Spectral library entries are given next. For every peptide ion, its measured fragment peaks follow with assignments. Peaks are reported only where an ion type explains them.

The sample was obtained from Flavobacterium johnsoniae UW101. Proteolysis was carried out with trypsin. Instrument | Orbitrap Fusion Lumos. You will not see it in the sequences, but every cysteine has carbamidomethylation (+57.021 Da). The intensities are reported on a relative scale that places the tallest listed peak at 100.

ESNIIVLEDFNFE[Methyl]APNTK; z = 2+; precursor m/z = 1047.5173
185.164	9 [int(IV-CO)]
199.070	6 [b2-H2O]
200.139	7 [int(NI-CO)]
202.081	7 [int(SN)]
212.102	8 [int(PN)]
213.159	7 [int(IV)]
225.124	6 [int(LE-H2O)]
228.133	7 [int(NI)]
243.132	8 [int(LE)]
248.159	9 [y2]
262.117	7 [int(FN)]
313.113	38 [b3-H2O]
313.149	12 [int(PNT)]
315.165	12 [int(SNI)]
331.123	55 [b3]
358.159	5 [int(LED)]
362.202	14 [y3]
416.212	30 [a4]
426.197	20 [b4-H2O]
428.250	8 [int(SNII)]
441.245	12 [y4-H2O]
442.227	10 [y4-NH3]
444.207	26 [b4]
459.254	100 [y4]
529.295	11 [a5]
530.291	35 [y5]
539.281	11 [b5-H2O]
557.291	16 [b5]
656.362	11 [b6]
673.349	16 [y6]
1081.529	8 [y9]
1196.550	9 [y10]
1325.587	10 [y11]
1438.670	12 [y12]
1537.754	9 [y13]
Conf.: 0.90